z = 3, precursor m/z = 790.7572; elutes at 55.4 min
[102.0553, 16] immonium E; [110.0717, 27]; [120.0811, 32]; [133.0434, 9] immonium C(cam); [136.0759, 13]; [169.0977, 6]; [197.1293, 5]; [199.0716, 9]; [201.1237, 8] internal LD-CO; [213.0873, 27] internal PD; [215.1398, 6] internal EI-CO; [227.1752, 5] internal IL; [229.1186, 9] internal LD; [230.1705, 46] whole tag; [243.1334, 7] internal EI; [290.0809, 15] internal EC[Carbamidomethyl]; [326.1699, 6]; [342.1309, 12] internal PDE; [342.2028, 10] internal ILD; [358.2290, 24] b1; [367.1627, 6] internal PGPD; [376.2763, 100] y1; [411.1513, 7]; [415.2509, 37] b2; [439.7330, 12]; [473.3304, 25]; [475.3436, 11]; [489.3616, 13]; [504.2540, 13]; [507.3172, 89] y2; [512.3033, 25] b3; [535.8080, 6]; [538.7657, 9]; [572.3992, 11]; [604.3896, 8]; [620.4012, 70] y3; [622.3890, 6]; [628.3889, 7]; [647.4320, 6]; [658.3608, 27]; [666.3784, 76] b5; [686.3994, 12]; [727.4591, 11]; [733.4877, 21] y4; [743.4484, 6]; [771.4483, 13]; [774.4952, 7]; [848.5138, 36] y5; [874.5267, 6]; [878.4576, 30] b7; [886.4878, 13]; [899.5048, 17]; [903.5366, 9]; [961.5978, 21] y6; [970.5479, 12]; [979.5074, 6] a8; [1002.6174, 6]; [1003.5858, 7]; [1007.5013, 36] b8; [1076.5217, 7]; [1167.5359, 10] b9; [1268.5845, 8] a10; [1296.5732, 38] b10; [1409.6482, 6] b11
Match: [TMT6plex]-QGPPGPDEC[Carbamidomethyl]EILDIIMK[TMT6plex] (99%)
PTMs: a TMT 6/10/11-plex tag on the N-terminus, carbamidomethylation on C9 and a TMT 6/10/11-plex tag on K17
Molecular formula: C98[13C]8H174N22[15N]2O32S2
Calculated mass: 2369.2377 Da
Error: +5.1 ppm
Intensity explained: 68%
Bonds covered: 14 of 16
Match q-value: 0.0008
From protein: Collagen alpha-1(VI) chain (COL6A1, P12109)
Residues: 586-602
Taxon: Homo sapiens
Neutral mass: 2369.250 Da
Residues whose order the peaks leave open: P4-G5, P6-D7

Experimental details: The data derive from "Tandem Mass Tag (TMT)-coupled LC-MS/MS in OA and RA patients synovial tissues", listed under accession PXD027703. Material from Homo sapiens was analysed. Experimental condition: run type: fraction series; material: synovial tissue; mixed groups: rheumatoid arthritis pools and osteoarthritis pools; extract: high pH reversed-phase peptide fraction. Proteins were cut into peptides with trypsin. Spectra were recorded on Q Exactive using HCD fragmentation.